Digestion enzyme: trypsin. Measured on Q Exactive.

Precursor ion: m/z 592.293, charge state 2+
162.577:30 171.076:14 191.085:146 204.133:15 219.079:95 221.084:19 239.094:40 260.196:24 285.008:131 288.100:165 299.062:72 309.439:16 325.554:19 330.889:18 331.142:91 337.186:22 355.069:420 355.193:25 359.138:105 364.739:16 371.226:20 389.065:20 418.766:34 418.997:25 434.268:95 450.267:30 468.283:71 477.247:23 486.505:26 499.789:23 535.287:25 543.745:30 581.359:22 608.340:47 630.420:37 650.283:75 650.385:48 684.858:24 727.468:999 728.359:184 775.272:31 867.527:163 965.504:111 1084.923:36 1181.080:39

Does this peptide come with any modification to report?
Yes. Modification entry: phosphorylation on S3.

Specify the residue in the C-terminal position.
It is lysine (K).

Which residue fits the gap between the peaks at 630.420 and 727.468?
It works out to 97.048, which fits proline (P) (residue mass 97.053).

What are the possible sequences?
SMS[Phospho]APGSLLIK
Probability: 0.99
Could also be: none close

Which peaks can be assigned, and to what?
191.085 a2+, 219.079 b2+, 260.196 y2+, 288.100 b3-H3PO4+, 359.138 b4-H3PO4+, 371.226 internal GSLL, 434.268 y9-H3PO4++, 468.283 internal PGSLL, 499.789 y10-H3PO4++, 630.420 y6+, 727.468 y7+, 867.527 y9-H3PO4+, 965.504 y9+

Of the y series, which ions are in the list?
y2, y6, y7 and y9.